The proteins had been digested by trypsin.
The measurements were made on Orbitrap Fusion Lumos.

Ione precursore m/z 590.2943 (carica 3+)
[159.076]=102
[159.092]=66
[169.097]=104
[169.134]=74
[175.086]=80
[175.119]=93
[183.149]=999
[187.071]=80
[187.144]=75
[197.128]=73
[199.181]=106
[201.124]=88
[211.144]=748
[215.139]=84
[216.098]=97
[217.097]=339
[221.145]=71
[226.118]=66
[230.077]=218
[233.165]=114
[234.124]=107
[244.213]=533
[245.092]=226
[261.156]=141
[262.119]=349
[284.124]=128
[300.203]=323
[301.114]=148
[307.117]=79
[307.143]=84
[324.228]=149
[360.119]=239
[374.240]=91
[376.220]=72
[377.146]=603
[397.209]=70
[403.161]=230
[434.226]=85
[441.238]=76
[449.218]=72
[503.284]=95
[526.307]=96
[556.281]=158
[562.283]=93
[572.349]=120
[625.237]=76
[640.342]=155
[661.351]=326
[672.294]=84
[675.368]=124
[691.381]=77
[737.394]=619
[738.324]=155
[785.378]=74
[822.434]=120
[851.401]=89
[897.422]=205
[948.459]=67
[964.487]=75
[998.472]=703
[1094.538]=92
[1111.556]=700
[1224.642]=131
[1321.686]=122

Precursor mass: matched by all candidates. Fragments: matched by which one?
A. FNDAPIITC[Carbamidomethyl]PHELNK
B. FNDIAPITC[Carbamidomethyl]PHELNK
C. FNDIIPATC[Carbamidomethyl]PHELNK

Answer: A, FNDAPIITC[Carbamidomethyl]PHELNK. Matches among the b and y ions: 15 for A, 12 for B and 10 for C.

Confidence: very high, 99%
Assigned peaks: 261.156 [y2]; 374.240 [y3]; 503.284 [y4]; 640.342 [y5]; 737.394 [y6]; 897.422 [y7]; 449.218 [y7++]; 998.472 [y8]; 1111.556 [y9]; 556.281 [y9++]; 1224.642 [y10]; 1321.686 [y11]; 661.351 [y11++]; 262.119 [b2]; 377.146 [b3]; 1094.538 [y9-NH3]; 245.092 [b2-NH3]; 360.119 [b3-NH3]; 234.124 [a2]; 159.076 [int DA-CO]; 169.097 [int AP]; 183.149 [int PI-CO]; 187.071 [int DA]; 187.144 [int IT-CO]; 197.128 [int IT-H2O]; 211.144 [int PI]; 215.139 [int IT]; 230.077 [int ND]; 284.124 [int DAP]; 301.114 [int NDA]; 324.228 [int PII]; 397.209 [int DAPI]